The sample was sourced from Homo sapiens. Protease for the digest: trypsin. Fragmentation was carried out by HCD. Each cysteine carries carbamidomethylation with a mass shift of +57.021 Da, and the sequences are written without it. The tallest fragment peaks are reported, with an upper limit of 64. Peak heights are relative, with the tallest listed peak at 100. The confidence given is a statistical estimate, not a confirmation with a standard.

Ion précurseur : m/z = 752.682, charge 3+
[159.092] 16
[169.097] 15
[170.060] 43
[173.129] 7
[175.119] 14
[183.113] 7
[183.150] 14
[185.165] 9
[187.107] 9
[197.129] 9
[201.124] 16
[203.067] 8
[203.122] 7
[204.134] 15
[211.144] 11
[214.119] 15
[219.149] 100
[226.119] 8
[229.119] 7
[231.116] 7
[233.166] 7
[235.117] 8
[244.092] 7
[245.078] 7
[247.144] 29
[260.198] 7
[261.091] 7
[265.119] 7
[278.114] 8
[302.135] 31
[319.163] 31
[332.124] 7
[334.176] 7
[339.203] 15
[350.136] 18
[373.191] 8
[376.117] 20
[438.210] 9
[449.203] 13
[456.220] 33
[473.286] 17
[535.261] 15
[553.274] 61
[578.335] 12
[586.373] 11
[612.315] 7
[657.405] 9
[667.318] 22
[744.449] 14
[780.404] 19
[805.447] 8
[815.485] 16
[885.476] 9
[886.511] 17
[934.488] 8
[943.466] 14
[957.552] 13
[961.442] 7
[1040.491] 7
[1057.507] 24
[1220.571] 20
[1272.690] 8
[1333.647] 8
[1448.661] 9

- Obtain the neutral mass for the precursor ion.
  2255.024 Da, which is the difference m/z − 1.00728 multiplied by 3.

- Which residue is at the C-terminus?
  Lysine, i.e. K.

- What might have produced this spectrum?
  #1 VFSDVMEDLYNYINPHN[Deamidated]GK (0.99)

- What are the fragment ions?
  204.134: y2; 319.163: y3; 456.220: y4; 553.274: y5; 667.318: y6; 780.404: y7; 943.466: y8; 1057.507: y9; 1220.571: y10; 1333.647: y11; 247.144: b2; 334.176: b3; 449.203: b4; 187.107: y2-NH3; 302.135: y3-NH3; 438.210: y4-H2O; 219.149: a2; 201.124: int(DL-CO); 203.067: int(SD); 203.122: int(VM-CO); 229.119: int(DL); 231.116: int(VM); 235.117: int(PH); 245.078: int(ED); 261.091: int(ME); 278.114: int(YN); 332.124: int(FSD-H2O); 350.136: int(FSD); 376.117: int(MED)
Further peaks fit a co-eluting peptide: LVCPAAYGEPLQAAASALGAAVR, 3+, precursor 752.73. Ions: 175.119: y1; 373.191: b3; 473.286: y5; 612.315: b6; 657.405: y7; 886.511: y10; 957.552: y11; 961.442: b9